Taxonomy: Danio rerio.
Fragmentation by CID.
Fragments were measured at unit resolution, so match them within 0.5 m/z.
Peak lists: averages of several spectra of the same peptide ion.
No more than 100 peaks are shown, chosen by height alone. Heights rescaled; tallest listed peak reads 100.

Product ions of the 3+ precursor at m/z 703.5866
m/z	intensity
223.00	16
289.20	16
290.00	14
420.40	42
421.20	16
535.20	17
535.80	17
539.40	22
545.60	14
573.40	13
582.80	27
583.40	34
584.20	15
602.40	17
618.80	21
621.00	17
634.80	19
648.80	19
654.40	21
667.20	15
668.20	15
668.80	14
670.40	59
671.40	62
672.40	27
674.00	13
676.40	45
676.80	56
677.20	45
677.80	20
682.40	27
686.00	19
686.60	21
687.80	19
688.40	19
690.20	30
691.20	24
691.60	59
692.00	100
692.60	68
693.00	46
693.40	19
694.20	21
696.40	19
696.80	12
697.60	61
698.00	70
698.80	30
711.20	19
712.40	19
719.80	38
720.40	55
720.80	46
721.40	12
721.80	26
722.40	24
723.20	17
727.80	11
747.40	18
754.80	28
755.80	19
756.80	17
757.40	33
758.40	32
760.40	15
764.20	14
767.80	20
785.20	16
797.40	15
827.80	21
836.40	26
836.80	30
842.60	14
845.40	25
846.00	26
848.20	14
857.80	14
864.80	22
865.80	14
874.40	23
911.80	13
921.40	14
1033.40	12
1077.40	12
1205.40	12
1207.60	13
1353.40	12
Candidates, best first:
  SYEC[Carbamidomethyl]MSDC[Carbamidomethyl]GDFSSYMNR: 99%
Modified residues: carbamidomethylation on C4 and carbamidomethylation on C8
Chemical formula: C84H121N23O33S4
Stretches of unproven order: S1-M5, G9-D10, N16-R17
Peak assignments: 289.20 is y2; 420.40 is y3; 421.20 is y3 13C; 583.40 is y4; 618.80 is y10++; 670.40 is y5; 671.40 is b5; 672.40 is b5 13C; 676.40 is y11++; 698.00 is precursor-H2O+++; 719.80 is y12++; 757.40 is y6; 836.40 is b14-H2O++; 845.40 is b14++ or a7; 1033.40 is b8; 1205.40 is b10